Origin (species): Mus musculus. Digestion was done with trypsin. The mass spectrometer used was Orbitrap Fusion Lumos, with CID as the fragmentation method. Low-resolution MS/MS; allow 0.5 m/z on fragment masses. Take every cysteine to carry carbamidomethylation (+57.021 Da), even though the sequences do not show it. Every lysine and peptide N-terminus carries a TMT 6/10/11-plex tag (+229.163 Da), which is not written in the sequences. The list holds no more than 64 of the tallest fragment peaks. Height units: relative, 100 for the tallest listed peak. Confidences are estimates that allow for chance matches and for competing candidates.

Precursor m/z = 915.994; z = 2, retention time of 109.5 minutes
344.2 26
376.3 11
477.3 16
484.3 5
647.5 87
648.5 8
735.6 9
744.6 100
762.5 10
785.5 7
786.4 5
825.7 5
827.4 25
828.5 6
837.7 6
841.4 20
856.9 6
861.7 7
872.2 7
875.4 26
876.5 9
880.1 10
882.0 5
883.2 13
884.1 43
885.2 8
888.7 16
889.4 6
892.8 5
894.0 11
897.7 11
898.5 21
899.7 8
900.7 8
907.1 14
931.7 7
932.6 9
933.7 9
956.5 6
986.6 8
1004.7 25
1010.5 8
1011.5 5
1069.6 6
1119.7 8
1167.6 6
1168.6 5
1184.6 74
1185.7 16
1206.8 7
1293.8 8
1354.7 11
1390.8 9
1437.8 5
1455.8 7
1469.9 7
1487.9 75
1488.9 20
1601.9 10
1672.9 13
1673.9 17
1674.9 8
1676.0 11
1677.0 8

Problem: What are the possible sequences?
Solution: NPPSSDELDGITK, probability 0.99

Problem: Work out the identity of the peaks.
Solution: 744.6 = y12^2; 647.5 = y4; 1487.9 = y12; 1184.6 = b9; 344.2 = b1; 1004.7 = y7; 827.4 = b6; 1488.9 = y12 isotope; 477.3 = y2; 1185.7 = b9 isotope; 907.1 = parent-H2O^2; 1354.7 = b11; 376.3 = y1; 762.5 = y5; 1390.8 = y11; 735.6 = y12-H2O^2; 648.5 = y4 isotope; 986.6 = y7-H2O; 1119.7 = y8; 1293.8 = y10; 1206.8 = y9; 1455.8 = b12; 1469.9 = y12-H2O; 1167.6 = b9-NH3; 956.5 = b7; 828.5 = b6 isotope; 1069.6 = b8; 1437.8 = b12-H2O; 1168.6 = b9-NH3 isotope

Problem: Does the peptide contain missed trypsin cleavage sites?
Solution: It has none.

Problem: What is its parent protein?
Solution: Conserved oligomeric Golgi complex subunit 5 (Cog5, Q8C0L8), residues 476 to 488.

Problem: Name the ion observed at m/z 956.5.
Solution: At m/z 956.5: b7, corresponding to the first 7 residues (NPPSSDE), charge 1+.